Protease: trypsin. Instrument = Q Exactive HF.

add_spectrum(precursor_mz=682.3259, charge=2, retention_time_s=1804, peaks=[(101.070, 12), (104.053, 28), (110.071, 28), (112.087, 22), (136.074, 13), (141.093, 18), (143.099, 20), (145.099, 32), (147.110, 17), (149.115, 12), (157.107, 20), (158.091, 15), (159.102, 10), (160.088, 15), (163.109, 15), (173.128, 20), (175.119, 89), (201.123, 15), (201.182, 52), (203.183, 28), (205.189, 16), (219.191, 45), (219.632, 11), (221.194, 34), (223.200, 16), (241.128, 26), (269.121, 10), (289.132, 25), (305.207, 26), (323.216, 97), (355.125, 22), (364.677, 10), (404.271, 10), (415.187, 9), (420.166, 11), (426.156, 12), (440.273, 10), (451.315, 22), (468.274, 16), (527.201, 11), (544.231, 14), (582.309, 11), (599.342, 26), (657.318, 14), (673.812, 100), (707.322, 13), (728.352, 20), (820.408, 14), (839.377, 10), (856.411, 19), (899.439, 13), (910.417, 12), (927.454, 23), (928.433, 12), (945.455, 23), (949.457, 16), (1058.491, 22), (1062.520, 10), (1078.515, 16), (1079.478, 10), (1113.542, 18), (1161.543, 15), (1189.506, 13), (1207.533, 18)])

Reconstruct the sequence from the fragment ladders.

From precursor m/z 682.3259 and charge 2+, the neutral mass comes to 1362.637 Da.

The y series is read from the C-terminus and starts from water plus a proton (19.018):
y1 175.119: +156.101 = R
y ion 707.322: +532.203 = residues left unassigned
y ion 820.408: +113.086 = L/I
y ion 949.457: +129.049 = E
y ion 1078.515: +129.058 = E
What remains between the final y ion and the whole peptide (MH+)? 285.13 = a gap that may be E + R, or V + W (this step gives no order)

b series, read from the N-terminus, starting from a proton (1.007):
b ion 415.187: +414.180 = residues left unassigned
b ion 544.231: +129.044 = E
b ion 657.318: +113.087 = L/I
b ion 728.352: +71.034 = A
b ion 856.411: +128.059 = Q
b ion 927.454: +71.043 = A
b ion 1058.491: +131.037 = M
From the final b ion to the whole peptide (MH+ minus water): 287.14 = a gap that may be M + R, or T + W (this step gives no order)

From b 1058.491, y 175.119 and the neutral mass: 131.04 = M

That gives {285.13}EELAQAMMR; these steps do not settle the rest. Read L as L or I.

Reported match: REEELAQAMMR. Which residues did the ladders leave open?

- RE: calculated 285.144, observed 285.13
Total: 1362.638 Da calculated, 1362.637 Da from the precursor.

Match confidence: 0.99
Matched peaks: {"imm. Q": 101.070, "imm. M": 104.053, "imm. R-17": 112.087, "y1-18": 157.107, "y1-17": 158.091, "y1": 175.119, "b2-17": 269.121, "y2-17": 289.132, "b6^2": 364.677, "b3": 415.187, "y3-17": 420.166, "b4-17": 527.201, "b4": 544.231, "b5": 657.318, "precursor-17^2": 673.812, "y6": 707.322, "b6": 728.352, "y7": 820.408, "b7-17": 839.377, "b7": 856.411, "b8-17": 910.417, "b8": 927.454, "y8": 949.457, "b9": 1058.491, "y9": 1078.515, "b10": 1189.506, "y10": 1207.533}